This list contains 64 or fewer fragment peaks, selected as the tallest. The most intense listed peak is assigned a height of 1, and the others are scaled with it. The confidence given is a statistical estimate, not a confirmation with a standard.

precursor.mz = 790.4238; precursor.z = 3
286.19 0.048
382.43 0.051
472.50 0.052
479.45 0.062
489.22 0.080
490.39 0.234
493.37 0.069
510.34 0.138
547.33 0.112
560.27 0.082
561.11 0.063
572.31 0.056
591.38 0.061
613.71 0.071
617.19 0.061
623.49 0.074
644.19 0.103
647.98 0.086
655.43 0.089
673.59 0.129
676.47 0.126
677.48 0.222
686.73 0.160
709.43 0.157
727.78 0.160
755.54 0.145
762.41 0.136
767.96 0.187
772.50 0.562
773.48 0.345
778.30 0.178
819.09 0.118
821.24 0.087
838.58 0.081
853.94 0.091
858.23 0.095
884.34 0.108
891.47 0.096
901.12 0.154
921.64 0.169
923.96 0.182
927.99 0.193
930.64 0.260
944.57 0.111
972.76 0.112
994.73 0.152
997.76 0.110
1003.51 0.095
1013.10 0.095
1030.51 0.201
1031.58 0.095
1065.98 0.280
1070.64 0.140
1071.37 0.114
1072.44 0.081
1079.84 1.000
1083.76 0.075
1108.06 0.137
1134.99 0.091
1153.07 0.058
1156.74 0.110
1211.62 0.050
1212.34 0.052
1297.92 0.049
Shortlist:
  VDVK(+8.01)DYDTLVSEGFGLLQAVGK(+8.01) | 90%
Modified residues: a heavy SILAC label on K4 and a heavy SILAC label on K22 | Elemental formula: C94[13C]12H169N21[15N]4O35 | Precursor mass error: -0.1 ppm | Matched intensity: 32% | Cleavages seen: 9 of 21 | Source protein: Probable cytosol aminopeptidase (ampA, A0A0H3K700) | Position in protein: 210-231 | Order not shown by the fragments: V1-T8, L9-V10, S11-E12, G13-L16
Matched peaks: 286.19 -> a3, 382.43 -> y4, 493.37 -> y5-17, 510.34 -> y5, 547.33 -> b5-18, 623.49 -> y6, 921.64 -> b17-18(2+), 930.64 -> b17(2+), 944.57 -> b8, 994.73 -> b18(2+), 997.76 -> y10, 1030.51 -> b19(2+), 1070.64 -> b20-18(2+), 1079.84 -> b20(2+), 1108.06 -> b21(2+), 1156.74 -> b10

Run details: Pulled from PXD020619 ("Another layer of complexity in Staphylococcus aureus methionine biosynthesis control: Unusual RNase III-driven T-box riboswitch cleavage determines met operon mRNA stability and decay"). Organism: Staphylococcus aureus subsp. aureus str. Newman. Sample conditions: strain: Newman; material: cells; medium: chemically defined medium without methionine; treatment: methionine addition after methionine deprivation; dose: 10 mM methionine. Proteolysis was carried out with trypsin. Fragment masses are of low resolution, good to about 0.5 m/z.